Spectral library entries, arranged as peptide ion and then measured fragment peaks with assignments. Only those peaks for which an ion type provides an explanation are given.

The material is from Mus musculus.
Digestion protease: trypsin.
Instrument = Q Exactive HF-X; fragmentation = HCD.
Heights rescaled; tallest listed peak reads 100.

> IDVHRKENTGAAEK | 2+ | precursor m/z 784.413
129.1023 | 30 y(1)-H2O
130.0862 | 8 y(1)-NH3
147.1128 | 17 y(1)
258.1446 | 14 y(2)-H2O
276.1557 | 16 y(2)
347.1917 | 25 y(3)
475.2516 | 10 y(5)
576.2993 | 10 y(6)
611.3216 | 17 b(11)^2+
620.8185 | 9 y(11)^2+
646.8393 | 30 b(12)^2+
661.3519 | 7 y(12)-H2O^2+
661.8478 | 9 y(12)-NH3^2+
670.3580 | 100 y(12)^2+
690.3374 | 13 y(7)
702.3530 | 8 b(13)-H2O^2+
702.8486 | 9 b(13)-NH3^2+
711.3611 | 57 b(13)^2+
727.8677 | 8 y(13)^2+
775.4062 | 34 prec-H2O^2+
775.9064 | 54 prec-NH3^2+
878.4841 | 8 b(7)
947.4792 | 8 y(9)
992.5208 | 7 b(8)
1193.6360 | 8 a(11)
1221.6439 | 13 b(11)
1222.6281 | 9 y(11)-H2O
1421.7079 | 8 b(13)
Probability correct: 0.99